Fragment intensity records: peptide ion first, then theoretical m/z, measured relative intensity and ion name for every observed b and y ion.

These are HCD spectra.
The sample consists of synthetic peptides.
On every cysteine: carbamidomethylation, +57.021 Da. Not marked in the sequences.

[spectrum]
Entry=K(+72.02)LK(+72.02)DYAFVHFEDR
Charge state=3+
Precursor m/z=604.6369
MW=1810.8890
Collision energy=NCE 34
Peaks
1298.580: 26.7 y10+;
1183.553: 21.3 y9+;
1020.490: 29.8 y8+;
1010.519: 3.4 b7+;
949.453: 52.9 y7+;
863.451: 7.7 b6+;
806.394: 6.0 y12++;
802.384: 42.4 y6+;
792.414: 7.4 b5+;
749.852: 31.3 y11++;
703.316: 100.0 y5+;
649.794: 13.3 y10++;
629.350: 10.9 b4+;
592.280: 13.4 y9++;
566.257: 54.3 y4+;
514.324: 17.3 b3+;
510.749: 9.1 y8++;
475.230: 8.1 y7++;
419.188: 15.2 y3+;
401.696: 8.7 y6++;
352.162: 45.1 y5++;
314.207: 20.6 b2+;
290.146: 24.8 y2+;
175.119: 51.3 y1+

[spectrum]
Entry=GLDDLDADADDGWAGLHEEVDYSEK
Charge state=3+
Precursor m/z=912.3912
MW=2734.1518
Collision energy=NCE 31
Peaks
1920.825: 0.8 y17+;
1619.734: 2.5 y14+;
1562.712: 1.2 y13+;
1487.592: 1.4 b15+;
1430.571: 1.5 b14+;
1376.633: 34.2 y12+;
1339.573: 4.4 y24++;
1305.596: 26.2 y11+;
1230.509: 1.2 b23++;
1225.517: 9.2 y22++;
1186.993: 2.8 b22++;
1168.004: 1.6 y21++;
1135.490: 25.7 y9+;
1111.461: 56.1 y20++;
1053.948: 17.4 y19++;
1018.429: 26.3 y18++;
998.431: 29.2 y8+;
998.414: 29.2 b19++;
960.916: 31.7 y17++;
925.397: 15.8 y16++;
886.379: 1.6 b9+;
869.389: 18.9 y7+;
867.884: 12.8 y15++;
815.342: 8.1 b8+;
810.370: 36.1 y14++;
781.860: 0.8 y13++;
740.346: 2.0 y6+;
700.315: 12.0 b7+;
688.820: 18.0 y12++;
653.302: 7.5 y11++;
641.278: 11.4 y5+;
629.278: 5.6 b6+;
568.249: 8.5 y9++;
526.251: 51.1 y4+;
514.251: 37.7 b5+;
435.198: 2.9 y7++;
401.167: 89.4 b4+;
363.187: 22.2 y3+;
286.140: 52.8 b3+;
276.155: 21.1 y2+;
171.113: 100.0 b2+;
147.113: 28.3 y1+

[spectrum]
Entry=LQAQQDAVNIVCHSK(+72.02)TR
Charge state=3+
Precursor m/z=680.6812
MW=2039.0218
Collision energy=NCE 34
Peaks
968.480: 4.2 b9+;
755.368: 3.9 b7+;
700.374: 44.1 y5+;
684.331: 2.2 b6+;
569.304: 1.6 b5+;
563.315: 37.9 y4+;
476.283: 11.5 y3+;
441.246: 4.4 b4+;
350.690: 4.8 y5++;
313.187: 23.4 b3+;
276.167: 9.8 y2+;
242.150: 100.0 b2+;
175.119: 20.6 y1+

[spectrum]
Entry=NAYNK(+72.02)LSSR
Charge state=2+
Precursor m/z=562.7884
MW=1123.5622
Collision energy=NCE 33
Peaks
1010.527: 5.6 y8+;
950.458: 3.9 b8+;
939.489: 100.0 y7+;
776.426: 96.1 y6+;
663.310: 4.3 b5+;
662.383: 33.1 y5+;
470.248: 4.4 y7++;
463.194: 2.1 b4+;
462.267: 40.0 y4+;
432.217: 0.4 b7++;
388.717: 3.4 y6++;
349.183: 34.8 y3+;
349.151: 19.4 b3+;
332.158: 1.1 b5++;
331.695: 2.2 y5++;
262.151: 9.4 y2+;
186.087: 29.6 b2+;
175.119: 22.6 y1+

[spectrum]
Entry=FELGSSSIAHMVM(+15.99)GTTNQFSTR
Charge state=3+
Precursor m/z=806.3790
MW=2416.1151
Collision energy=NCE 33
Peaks
1596.726: 6.0 y14+;
1525.689: 10.0 y13+;
1388.630: 16.0 y12+;
1259.609: 4.8 b12+;
1257.589: 19.3 y11+;
1158.521: 16.0 y10+;
1071.009: 28.4 y20++;
1014.467: 29.3 y19++;
1011.485: 28.3 y9+;
985.957: 5.2 y18++;
954.464: 14.5 y8+;
942.441: 7.2 y17++;
898.925: 6.6 y16++;
853.416: 16.5 y7+;
798.867: 5.5 y14++;
763.348: 13.6 y13++;
752.369: 11.6 y6+;
638.326: 7.7 y5+;
534.256: 2.8 b5+;
510.267: 6.2 y4+;
390.202: 3.9 b3+;
363.199: 6.8 y3+;
277.118: 100.0 b2+;
175.119: 25.2 y1+

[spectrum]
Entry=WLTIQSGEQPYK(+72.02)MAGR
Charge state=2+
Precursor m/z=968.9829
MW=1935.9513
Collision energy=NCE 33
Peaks
1637.795: 26.8 y14+;
1536.748: 21.8 y13+;
1423.663: 70.1 y12+;
1295.605: 100.0 y11+;
1208.573: 51.0 y10+;
1151.551: 12.5 y9+;
1022.509: 34.4 y8+;
894.450: 89.8 y7+;
797.397: 3.4 y6+;
634.334: 10.7 y5+;
434.218: 23.8 y4+;
401.218: 46.3 b3+;
303.178: 20.2 y3+;
300.171: 51.3 b2+;
232.140: 14.7 y2+;
175.119: 15.2 y1+

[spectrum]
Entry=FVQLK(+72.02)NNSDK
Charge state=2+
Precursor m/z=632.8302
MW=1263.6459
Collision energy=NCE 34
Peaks
1117.585: 8.7 y9+;
1018.516: 61.7 y8+;
890.458: 95.4 y7+;
777.374: 100.0 y6+;
577.258: 69.9 y5+;
509.762: 6.5 y8++;
463.215: 23.4 y4+;
445.733: 3.2 y7++;
389.190: 5.8 y6++;
375.203: 39.8 b3+;
349.172: 15.1 y3+;
262.140: 12.4 y2+;
247.144: 39.9 b2+;
147.113: 33.9 y1+

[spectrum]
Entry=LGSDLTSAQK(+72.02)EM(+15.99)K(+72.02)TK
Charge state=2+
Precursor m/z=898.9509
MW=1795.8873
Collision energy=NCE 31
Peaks
1539.757: 22.1 y12+;
1311.646: 67.7 y10+;
1210.598: 100.0 y9+;
1123.566: 41.0 y8+;
1052.529: 67.9 y7+;
924.471: 34.7 y6+;
745.373: 38.9 b8+;
724.355: 64.9 y5+;
674.336: 10.3 b7+;
656.327: 94.2 y10++;
595.312: 12.3 y4+;
587.304: 39.0 b6+;
537.277: 16.0 b10++;
373.172: 85.9 b4+;
258.145: 78.6 b3+;
248.160: 13.8 y2+;
171.113: 56.1 b2+;
147.113: 77.6 y1+

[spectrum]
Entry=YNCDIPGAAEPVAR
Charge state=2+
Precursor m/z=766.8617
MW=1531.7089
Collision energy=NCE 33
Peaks
1095.579: 4.0 y11+;
980.552: 5.4 y10+;
867.468: 100.0 y9+;
770.416: 5.6 y8+;
642.357: 5.0 y6+;
571.320: 5.2 y5+;
553.171: 19.8 b4+;
442.277: 18.0 y4+;
438.144: 4.9 b3+;
434.238: 3.6 y9++;
278.114: 20.5 b2+;
246.156: 9.5 y2+;
175.119: 66.9 y1+

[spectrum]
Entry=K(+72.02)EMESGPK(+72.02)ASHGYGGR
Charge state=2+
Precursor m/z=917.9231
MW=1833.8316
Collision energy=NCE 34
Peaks
1505.680: 42.9 y14+;
1374.640: 42.7 y13+;
1245.597: 94.7 y12+;
1158.565: 75.4 y11+;
1101.544: 62.3 y10+;
1004.491: 9.5 y9+;
804.375: 63.5 y8+;
753.344: 9.5 y14++;
733.338: 65.8 y7+;
646.306: 31.8 y6+;
623.302: 16.2 y12++;
579.786: 8.5 y11++;
551.275: 12.5 y10++;
509.247: 38.2 y5+;
461.206: 54.2 b3+;
452.225: 15.8 y4+;
330.166: 100.0 b2+;
289.162: 21.9 y3+;
232.140: 8.5 y2+;
175.119: 13.1 y1+

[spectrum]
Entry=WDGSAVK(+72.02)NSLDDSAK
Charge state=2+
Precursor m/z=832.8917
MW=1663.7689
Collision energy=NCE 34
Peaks
1478.697: 21.9 y14+;
1363.670: 28.1 y13+;
1306.649: 12.2 y12+;
1219.616: 29.8 y11+;
1148.579: 47.3 y10+;
1130.548: 3.5 b10+;
1049.511: 100.0 y9+;
849.395: 76.5 y8+;
816.389: 4.6 b7+;
735.352: 40.8 y7+;
648.320: 14.2 y6+;
616.273: 4.4 b6+;
574.793: 2.9 y10++;
535.236: 26.2 y5+;
525.259: 3.0 y9++;
517.204: 7.9 b5+;
446.167: 5.3 b4+;
420.209: 30.5 y4+;
359.135: 12.5 b3+;
305.182: 22.0 y3+;
302.114: 20.2 b2+;
218.150: 8.2 y2+;
147.113: 18.2 y1+

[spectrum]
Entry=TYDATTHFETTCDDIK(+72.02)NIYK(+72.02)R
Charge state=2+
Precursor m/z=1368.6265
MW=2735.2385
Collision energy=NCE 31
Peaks
1318.103: 0.5 y20++;
1308.679: 18.5 y9+;
1268.543: 4.4 b11+;
1193.652: 58.4 y8+;
1167.495: 15.6 b10+;
1078.625: 67.7 y7+;
1066.448: 44.5 b9+;
965.541: 40.7 y6+;
937.405: 58.7 b8+;
790.337: 68.5 b7+;
765.425: 51.0 y5+;
653.278: 8.8 b6+;
651.382: 16.3 y4+;
552.230: 16.7 b5+;
538.298: 100.0 y3+;
451.182: 17.3 b4+;
380.145: 16.6 b3+;
375.235: 35.0 y2+;
265.118: 5.6 b2+;
175.119: 56.7 y1+

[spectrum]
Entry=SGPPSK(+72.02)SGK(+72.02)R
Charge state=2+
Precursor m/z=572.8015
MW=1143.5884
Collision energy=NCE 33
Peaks
1000.542: 2.7 y8+;
903.489: 61.9 y7+;
806.437: 12.8 y6+;
719.405: 5.5 y5+;
626.314: 0.9 b6+;
529.285: 3.0 y9++;
519.289: 10.0 y4+;
500.775: 100.0 y8++;
452.248: 17.4 y7++;
432.257: 3.4 y3+;
339.166: 1.5 b4+;
242.114: 4.0 b3+;
175.119: 5.9 y1+;
145.061: 2.2 b2+

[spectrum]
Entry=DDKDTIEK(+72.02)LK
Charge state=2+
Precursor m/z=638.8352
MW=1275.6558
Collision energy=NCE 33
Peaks
918.514: 100.0 y7+;
803.487: 80.6 y6+;
702.440: 42.6 y5+;
589.356: 82.8 y4+;
581.322: 16.1 y9++;
575.231: 12.8 b5+;
523.808: 37.2 y8++;
474.183: 81.1 b4+;
460.313: 63.4 y3+;
359.156: 31.0 b3+;
260.197: 57.3 y2+;
231.061: 25.0 b2+;
147.113: 92.9 y1+